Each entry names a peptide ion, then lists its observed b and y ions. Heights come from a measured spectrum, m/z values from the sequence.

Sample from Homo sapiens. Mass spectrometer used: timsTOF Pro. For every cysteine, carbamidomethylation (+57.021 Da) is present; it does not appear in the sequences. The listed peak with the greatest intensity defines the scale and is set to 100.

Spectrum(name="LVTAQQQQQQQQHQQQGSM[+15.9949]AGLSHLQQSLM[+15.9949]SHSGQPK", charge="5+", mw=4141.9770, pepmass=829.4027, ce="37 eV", ions=[(314.207, 68, "b3"), (385.245, 32, "b4"), (513.303, 66, "b5"), (516.278, 82, "y5"), (653.337, 34, "y6"), (728.864, 48, "y13^2"), (740.369, 100, "y7"), (887.404, 14, "y8"), (925.963, 53, "y17^2"), (1000.488, 24, "y9"), (1107.026, 46, "y21^2"), (1111.522, 11, "b19^2")])

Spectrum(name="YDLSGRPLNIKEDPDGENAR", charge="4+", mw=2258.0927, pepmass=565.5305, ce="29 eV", ions=[(279.098, 21, "b2"), (360.199, 26, "y3"), (379.675, 26, "y7^2"), (437.188, 33, "y8^2"), (489.242, 16, "y4"), (536.235, 15, "b5"), (546.263, 78, "y5"), (565.757, 29, "y10^2"), (622.299, 25, "y11^2"), (661.290, 18, "y6"), (679.321, 21, "y12^2"), (751.386, 47, "b13^2"), (758.343, 100, "y7"), (784.389, 15, "y14^2"), (862.440, 28, "y15^2"), (873.370, 48, "y8"), (890.950, 22, "y16^2"), (902.473, 35, "b8"), (934.466, 20, "y17^2"), (1002.412, 35, "y9"), (1016.516, 5, "b9"), (1129.600, 27, "b10"), (1130.507, 7, "y10")])

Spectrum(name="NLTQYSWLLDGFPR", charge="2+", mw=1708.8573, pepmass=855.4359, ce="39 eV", ions=[(272.172, 48, "y2"), (457.241, 62, "b4"), (476.262, 88, "y4"), (591.289, 34, "y5"), (620.304, 100, "b5"), (704.373, 93, "y6"), (707.336, 52, "b6"), (817.457, 25, "y7"), (1090.568, 33, "y9"), (1253.631, 71, "y10")])

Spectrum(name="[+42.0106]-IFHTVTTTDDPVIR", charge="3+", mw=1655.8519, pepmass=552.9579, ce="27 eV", ions=[(371.200, 71, "b6^2"), (387.271, 28, "y3"), (440.229, 47, "b3"), (484.324, 100, "y4"), (541.277, 67, "b4"), (599.351, 61, "y5"), (640.345, 35, "b5"), (714.378, 71, "y6"), (741.393, 57, "b6"), (815.426, 64, "y7"), (916.473, 30, "y8"), (1173.542, 61, "b10")])

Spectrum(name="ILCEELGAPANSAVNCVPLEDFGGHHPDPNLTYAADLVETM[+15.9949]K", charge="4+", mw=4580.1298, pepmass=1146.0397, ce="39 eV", ions=[(387.206, 66, "b3"), (516.249, 59, "b4"), (623.307, 91, "y5"), (645.291, 94, "b5"), (736.391, 25, "y6"), (758.375, 30, "b6"), (791.395, 63, "y14^2"), (815.397, 48, "b7"), (851.418, 48, "y7"), (886.434, 73, "b8"), (1063.005, 85, "y19^2"), (1091.515, 53, "y20^2"), (1156.555, 100, "y10"), (1168.567, 24, "b11"), (1257.603, 46, "y11"), (1326.115, 12, "b25^2"), (1326.636, 13, "b13"), (1392.153, 27, "y25^2"), (1394.645, 55, "b26^2")])